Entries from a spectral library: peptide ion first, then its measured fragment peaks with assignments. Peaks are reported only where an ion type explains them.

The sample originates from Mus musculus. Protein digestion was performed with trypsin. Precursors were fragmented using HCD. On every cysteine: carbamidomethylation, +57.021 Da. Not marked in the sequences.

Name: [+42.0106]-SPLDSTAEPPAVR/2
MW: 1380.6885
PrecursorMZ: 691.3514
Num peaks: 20
175.119 237 y1
183.148 78 internal-PL-CO
199.107 151 a2
209.092 499 b2-H2O
211.143 65 internal-PL
227.102 100 b2
322.176 149 b3-H2O
326.171 110 internal-PLD
437.202 294 b4-H2O
455.212 88 b4
524.235 74 b5-H2O
539.329 999 y5
626.828 68 y12++
668.373 187 y6
682.831 72 precursor-NH3++
739.409 277 y7
840.456 258 y8
927.486 313 y9
1042.520 406 y10
1155.599 191 y11
Estimated confidence: 85%

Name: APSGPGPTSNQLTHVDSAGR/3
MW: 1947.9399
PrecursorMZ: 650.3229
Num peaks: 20
141.102 489 a2
169.097 345 b2
175.119 623 y1
215.139 236 internal-LT
286.141 236 internal-PTS
371.187 301 y7++
390.211 413 y4
505.238 613 y5
546.271 399 b7-H2O
565.278 316 y17+++
604.306 651 y6
626.643 666 y19+++
741.367 547 y7
741.870 628 y14++
742.369 634 y14++ isotope
770.380 413 y15++
818.906 999 y16++
842.411 679 y8
847.424 446 y17++
890.934 560 y18++
Estimated confidence: 99%